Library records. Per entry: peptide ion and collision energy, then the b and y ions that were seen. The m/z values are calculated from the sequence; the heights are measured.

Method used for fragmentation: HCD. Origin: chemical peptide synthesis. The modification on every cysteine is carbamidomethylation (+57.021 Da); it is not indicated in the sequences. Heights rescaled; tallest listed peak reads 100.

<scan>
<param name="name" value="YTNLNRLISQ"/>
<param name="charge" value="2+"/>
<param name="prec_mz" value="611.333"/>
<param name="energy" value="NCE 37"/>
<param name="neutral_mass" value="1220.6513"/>
<MZ>147.0764 234.1084 265.1183 347.1925 379.1612 381.6983 438.2403 492.2453 606.2882 616.3777 730.4206 762.3893 843.5047 875.4734 957.5476 988.5574 1058.5953 1075.5895</MZ>
<intensity>56 89 22 2 10 7 1 3 2 13 57 50 42 33 100 21 35 5</intensity>
<ion>"y1" "y2" "b2" "y3" "b3" "b6++" "b7++" "b4" "b5" "y5" "y6" "b6" "y7" "b7" "y8" "b8" "y9" "b9"</ion>
</scan>

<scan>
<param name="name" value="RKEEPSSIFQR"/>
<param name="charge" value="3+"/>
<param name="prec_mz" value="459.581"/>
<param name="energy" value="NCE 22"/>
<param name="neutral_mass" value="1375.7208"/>
<MZ>175.1190 225.6266 272.1479 282.1686 303.1775 320.6743 325.6847 364.1903 407.7063 414.2459 417.7271 450.2459 464.2484 537.7825 543.2885 563.3300 601.8118 610.8171 650.3621 727.3734 737.3940 814.4053 834.4468 927.4894</MZ>
<intensity>5 5 8 7 10 25 2 42 23 2 37 100 25 3 29 29 3 1 43 5 18 8 12 4</intensity>
<ion>"y1" "y3++" "b4++" "y4++" "y2" "b5++" "y5++" "b6++" "b7++" "b3" "y7++" "y3" "b8++" "b9++" "b4" "y4" "b10++" "y10++" "y5" "b6" "y6" "b7" "y7" "b8"</ion>
</scan>

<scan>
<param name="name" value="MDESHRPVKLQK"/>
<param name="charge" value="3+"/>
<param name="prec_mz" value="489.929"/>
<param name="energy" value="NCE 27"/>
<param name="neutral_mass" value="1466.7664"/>
<MZ>147.1128 247.0747 275.1714 356.7394 376.1173 378.6583 388.2554 434.7900 463.1493 503.3195 516.3504 540.7664 546.8354 597.3084 600.2083 611.3568 661.3377 668.8702 712.4716 756.3093</MZ>
<intensity>3 11 1 3 2 5 1 3 1 5 1 1 15 2 1 39 8 100 4 2</intensity>
<ion>"y1" "b2" "y2" "y6++" "b3" "b6++" "y3" "y7++" "b4" "y8++" "y4" "b9++" "y9++" "b10++" "b5" "y10++" "b11++" "y11++" "y6" "b6"</ion>
</scan>

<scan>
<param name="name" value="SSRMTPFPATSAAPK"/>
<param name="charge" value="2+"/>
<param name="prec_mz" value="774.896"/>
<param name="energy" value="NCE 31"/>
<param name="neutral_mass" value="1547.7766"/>
<MZ>147.1128 244.1656 315.2027 331.1725 386.2398 452.7209 462.2129 473.2718 488.2395 538.7633 563.2606 574.3195 582.2793 617.7979 645.3566 653.3165 807.3818 904.4346 975.4717 986.5306 1076.5193 1087.5782 1163.5514 1218.6188 1234.5885 1305.6256</MZ>
<intensity>11 100 14 4 3 5 2 4 6 7 6 3 1 3 1 4 23 1 7 7 4 3 4 1 11 61</intensity>
<ion>"y1" "y2" "y3" "b3" "y4" "b8++" "b4" "y5" "b9++" "b10++" "b5" "y6" "b11++" "b12++" "y7" "b13++" "b7" "b8" "b9" "y10" "b10" "y11" "b11" "y12" "b12" "b13"</ion>
</scan>

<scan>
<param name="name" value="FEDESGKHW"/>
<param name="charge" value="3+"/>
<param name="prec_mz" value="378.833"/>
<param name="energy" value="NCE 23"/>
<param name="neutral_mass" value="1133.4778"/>
<MZ>205.0972 235.6292 264.1399 277.1183 307.6559 342.1561 372.1772 392.1452 429.6907 465.7012 470.2510 494.2120 527.2725 608.2198 614.3045 665.2413 743.3471 793.3363 858.3741</MZ>
<intensity>10 1 1 13 9 4 9 4 71 4 1 100 5 1 10 1 2 1 1</intensity>
<ion>"y1" "y3++" "y4++" "b2" "y5++" "y2" "y6++" "b3" "y7++" "b8++" "y3" "y8++" "y4" "b5" "y5" "b6" "y6" "b7" "y7"</ion>
</scan>

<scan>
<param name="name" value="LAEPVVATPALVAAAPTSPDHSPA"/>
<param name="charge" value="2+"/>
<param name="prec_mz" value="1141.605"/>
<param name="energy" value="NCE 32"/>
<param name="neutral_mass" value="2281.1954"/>
<MZ>185.1284 187.1077 274.1397 314.1711 510.2922 609.3607 623.2784 680.3978 710.3104 751.3859 781.4454 811.3581 908.4108 949.5353 979.4479 1050.4851 1062.6194 1121.5222 1220.5906 1333.6747 1404.7118 1501.7645 1602.8123 1673.8494 1772.9177 1871.9862 1872.0114 1969.0389</MZ>
<intensity>23 3 2 16 21 19 25 12 11 1 9 2 95 1 29 18 2 28 16 9 5 100 25 30 9 1 1 2</intensity>
<ion>"b2" "y2" "y3" "b3" "b5" "b6" "y6" "b7" "y7" "y16++" "b8" "y8" "y9" "b10" "y10" "y11" "b11" "y12" "y13" "y14" "y15" "y16" "y17" "y18" "y19" "y20" "b20" "y21"</ion>
</scan>

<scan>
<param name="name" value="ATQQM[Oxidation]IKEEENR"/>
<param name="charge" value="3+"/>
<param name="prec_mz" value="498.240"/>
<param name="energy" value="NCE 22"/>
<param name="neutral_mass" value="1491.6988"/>
<MZ>173.0921 175.1190 289.1619 301.1506 338.6485 402.6960 409.2155 418.2045 429.2092 459.2380 473.7368 532.7557 538.2581 547.2471 576.2446 596.7850 602.7794 660.8143 676.2897 689.3287 711.3381 804.3846 817.4236</MZ>
<intensity>26 1 3 1 1 8 1 2 2 4 2 9 1 2 1 35 1 100 5 3 12 1 1</intensity>
<ion>"b2" "y1" "y2" "b3" "y5++" "y6++" "b7++" "y3" "b4" "y7++" "b8++" "y8++" "b9++" "y4" "b5" "y9++" "b10++" "y10++" "y5" "b6" "y11++" "y6" "b7"</ion>
</scan>

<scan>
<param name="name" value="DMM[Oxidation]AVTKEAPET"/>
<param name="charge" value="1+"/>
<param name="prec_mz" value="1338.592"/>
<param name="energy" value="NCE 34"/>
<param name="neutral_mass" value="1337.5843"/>
<MZ>247.0747 249.1081 346.1609 394.1101 417.1980 465.1472 564.2156 665.2633 674.3356 775.3832 793.3583 874.4517 922.4009 945.4888 993.4380 1219.5333</MZ>
<intensity>7 1 21 68 8 100 39 22 21 24 4 4 41 2 37 2</intensity>
<ion>"b2" "y2" "y3" "b3" "y4" "b4" "b5" "b6" "y6" "y7" "b7" "y8" "b8" "y9" "b9" "b11"</ion>
</scan>

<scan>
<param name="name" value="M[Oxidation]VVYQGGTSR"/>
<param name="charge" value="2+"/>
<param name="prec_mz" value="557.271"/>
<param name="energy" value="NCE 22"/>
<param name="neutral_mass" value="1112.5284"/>
<MZ>247.1111 262.1510 346.1795 363.1987 384.6854 420.2201 434.2196 477.2416 509.2428 605.3002 637.3014 694.3229 751.3444 768.3635 852.3920 867.4319 966.5003</MZ>
<intensity>67 3 65 2 2 4 11 28 10 26 8 2 2 94 2 100 4</intensity>
<ion>"b2" "y2" "b3" "y3" "y7++" "y4" "y8++" "y5" "b4" "y6" "b5" "b6" "b7" "y7" "b8" "y8" "y9"</ion>
</scan>

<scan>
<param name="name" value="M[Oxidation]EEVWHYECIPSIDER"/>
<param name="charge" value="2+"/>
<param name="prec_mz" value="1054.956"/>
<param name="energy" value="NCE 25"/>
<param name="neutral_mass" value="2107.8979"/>
<MZ>175.1190 304.1616 406.1279 419.1885 505.1963 691.2756 716.3574 802.8618 828.3345 916.9172 989.4720 1118.5146 1120.4404 1281.5780 1393.5552 1418.6368 1604.7162 1703.7847 1805.7510 1934.7936</MZ>
<intensity>10 100 16 27 22 16 68 17 31 11 14 17 11 32 40 37 20 8 38 9</intensity>
<ion>"y1" "y2" "b3" "y3" "b4" "b5" "y6" "y12++" "b6" "y14++" "y8" "y9" "b8" "y10" "b10" "y11" "y12" "y13" "b14" "b15"</ion>
</scan>

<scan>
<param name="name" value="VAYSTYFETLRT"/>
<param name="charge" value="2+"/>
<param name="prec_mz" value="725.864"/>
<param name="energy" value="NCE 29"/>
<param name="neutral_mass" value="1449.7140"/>
<MZ>120.0655 171.1128 276.1666 334.1761 389.2507 421.2082 465.2400 490.2984 515.7639 522.2559 619.3409 640.8115 666.3351 685.3192 766.4094 929.4727 1030.5204 1117.5524 1280.6157 1351.6528</MZ>
<intensity>1 51 14 21 10 8 2 27 1 4 38 5 1 2 95 82 66 100 59 18</intensity>
<ion>"y1" "b2" "y2" "b3" "y3" "b4" "y7++" "y4" "y8++" "b5" "y5" "y10++" "b11++" "b6" "y6" "y7" "y8" "y9" "y10" "y11"</ion>
</scan>